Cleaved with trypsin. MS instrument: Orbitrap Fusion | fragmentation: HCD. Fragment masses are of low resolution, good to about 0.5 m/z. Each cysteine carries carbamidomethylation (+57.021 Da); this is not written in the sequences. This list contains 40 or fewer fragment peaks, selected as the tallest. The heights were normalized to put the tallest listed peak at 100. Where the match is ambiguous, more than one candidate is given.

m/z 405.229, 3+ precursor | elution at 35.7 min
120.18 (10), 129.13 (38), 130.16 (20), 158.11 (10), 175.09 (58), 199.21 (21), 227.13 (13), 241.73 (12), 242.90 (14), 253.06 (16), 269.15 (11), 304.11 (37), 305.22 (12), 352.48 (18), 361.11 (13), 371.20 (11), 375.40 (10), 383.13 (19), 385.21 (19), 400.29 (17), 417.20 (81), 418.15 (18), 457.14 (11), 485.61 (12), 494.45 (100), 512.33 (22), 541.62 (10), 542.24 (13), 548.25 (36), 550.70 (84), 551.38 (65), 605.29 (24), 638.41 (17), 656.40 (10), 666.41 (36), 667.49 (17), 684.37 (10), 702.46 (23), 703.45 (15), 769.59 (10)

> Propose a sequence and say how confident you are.
LLREPGMLER
How sure: 99%

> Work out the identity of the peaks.
175.09 y1 | 304.11 y2 | 417.20 y3 | 548.25 y4 | 605.29 y5 | 702.46 y6 | 494.45 y8++ | 550.70 y9++ | 227.13 b2 | 383.13 b3 | 512.33 b4 | 666.41 b6 | 158.11 y1-NH3 | 684.37 y6-H2O | 199.21 a2 | 418.15 y3 isotope | 667.49 b6 isotope

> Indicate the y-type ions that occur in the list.
y1, y2, y3, y4, y5, y6, y8 and y9.

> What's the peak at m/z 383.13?
The ion b3 gives the peak at m/z 383.13; it corresponds to the first 3 residues (LLR), charge 1+.

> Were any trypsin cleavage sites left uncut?
1 skipped, after R3.